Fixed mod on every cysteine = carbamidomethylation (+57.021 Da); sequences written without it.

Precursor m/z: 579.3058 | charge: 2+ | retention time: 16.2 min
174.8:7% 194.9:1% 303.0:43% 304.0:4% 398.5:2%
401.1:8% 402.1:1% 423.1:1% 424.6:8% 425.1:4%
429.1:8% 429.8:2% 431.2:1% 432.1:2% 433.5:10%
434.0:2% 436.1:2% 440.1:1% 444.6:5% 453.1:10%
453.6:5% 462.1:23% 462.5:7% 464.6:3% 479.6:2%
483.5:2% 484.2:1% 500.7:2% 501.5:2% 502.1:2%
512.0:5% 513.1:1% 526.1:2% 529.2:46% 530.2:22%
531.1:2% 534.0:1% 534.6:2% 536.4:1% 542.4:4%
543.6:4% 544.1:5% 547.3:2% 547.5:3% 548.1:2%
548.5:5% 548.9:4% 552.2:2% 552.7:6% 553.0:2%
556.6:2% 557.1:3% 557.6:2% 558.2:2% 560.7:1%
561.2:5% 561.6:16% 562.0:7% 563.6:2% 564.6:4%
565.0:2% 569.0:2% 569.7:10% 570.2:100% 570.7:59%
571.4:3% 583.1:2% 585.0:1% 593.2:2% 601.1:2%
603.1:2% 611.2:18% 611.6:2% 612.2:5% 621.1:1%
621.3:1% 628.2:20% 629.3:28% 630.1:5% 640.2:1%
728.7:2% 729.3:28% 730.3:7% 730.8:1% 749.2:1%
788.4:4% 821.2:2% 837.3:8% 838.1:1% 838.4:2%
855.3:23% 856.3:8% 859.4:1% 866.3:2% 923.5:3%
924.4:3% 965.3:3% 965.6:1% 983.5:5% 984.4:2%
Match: AYGHTVPEKR [99%]
Modifications: none; Precursor error: -1.6 ppm; Matched intensity: 60%; Cleavages seen: 7 of 9; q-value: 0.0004; Measured neutral mass: 1156.597 Da
Peaks accounted for: 303.0: y2, 401.1: a4, 429.1: b4, 433.5: y7^2, 462.1: y8^2, 529.2: y4, 530.2: b5, 531.1: b5 13C, 570.2: p-H2O^2, 611.2: b6-H2O or y5-NH3, 628.2: y5, 629.3: b6, 630.1: b6 13C, 729.3: y6, 730.3: y6 13C, 837.3: b8-H2O, 838.1: b8-H2O 13C, 855.3: b8, 856.3: b8 13C, 923.5: y8, 965.3: b9-H2O, 983.5: b9, 984.4: b9 13C

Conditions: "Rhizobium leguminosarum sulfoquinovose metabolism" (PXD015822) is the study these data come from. Sample species: Rhizobium cf. leguminosarum. The study examines how Rhizobium leguminosarum metabolises sulfoquinovose by comparing whole-cell proteomes of cultures grown with and without sulfoquinovose. Five biological replicates per growth condition were analysed by label-free quantification. Conditions of this sample: material: whole cell lysate; treatment: sulfoquinovose. Protease: trypsin. The fragmentation method was CID, and the measurements were made on LTQ Orbitrap Elite. MS2 resolution: low (0.5 m/z tolerance).